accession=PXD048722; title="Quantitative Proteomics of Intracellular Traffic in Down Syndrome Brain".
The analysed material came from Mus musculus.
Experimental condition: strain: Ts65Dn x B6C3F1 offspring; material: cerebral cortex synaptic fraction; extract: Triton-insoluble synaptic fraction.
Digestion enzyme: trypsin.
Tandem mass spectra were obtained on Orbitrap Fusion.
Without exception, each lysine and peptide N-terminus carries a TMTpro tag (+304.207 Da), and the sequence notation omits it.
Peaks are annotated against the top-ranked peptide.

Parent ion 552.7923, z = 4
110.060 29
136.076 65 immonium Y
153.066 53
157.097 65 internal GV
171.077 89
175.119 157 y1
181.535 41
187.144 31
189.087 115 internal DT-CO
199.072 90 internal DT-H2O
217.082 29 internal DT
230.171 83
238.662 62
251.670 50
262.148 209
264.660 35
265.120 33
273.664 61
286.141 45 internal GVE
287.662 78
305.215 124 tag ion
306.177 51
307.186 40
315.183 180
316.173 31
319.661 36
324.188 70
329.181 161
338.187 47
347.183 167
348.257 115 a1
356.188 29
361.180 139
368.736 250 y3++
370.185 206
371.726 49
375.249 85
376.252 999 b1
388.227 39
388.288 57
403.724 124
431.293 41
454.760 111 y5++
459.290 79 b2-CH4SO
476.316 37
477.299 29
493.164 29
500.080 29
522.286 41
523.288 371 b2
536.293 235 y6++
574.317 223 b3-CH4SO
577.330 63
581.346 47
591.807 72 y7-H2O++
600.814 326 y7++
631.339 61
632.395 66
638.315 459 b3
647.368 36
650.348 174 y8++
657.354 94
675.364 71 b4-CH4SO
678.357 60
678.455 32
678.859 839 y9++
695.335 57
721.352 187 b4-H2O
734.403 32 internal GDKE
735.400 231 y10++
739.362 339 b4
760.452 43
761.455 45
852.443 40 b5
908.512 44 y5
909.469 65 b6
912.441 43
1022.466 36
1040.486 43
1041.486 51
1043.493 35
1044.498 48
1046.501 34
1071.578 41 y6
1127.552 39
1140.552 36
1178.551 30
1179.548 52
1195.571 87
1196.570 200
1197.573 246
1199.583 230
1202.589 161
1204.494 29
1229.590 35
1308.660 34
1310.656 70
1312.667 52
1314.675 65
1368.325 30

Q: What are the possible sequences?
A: AM[+15.9949]DTLGVEYGDKER
Reliability: 99%

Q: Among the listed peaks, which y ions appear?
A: y1, y3, y5, y6, y7, y8, y9 and y10.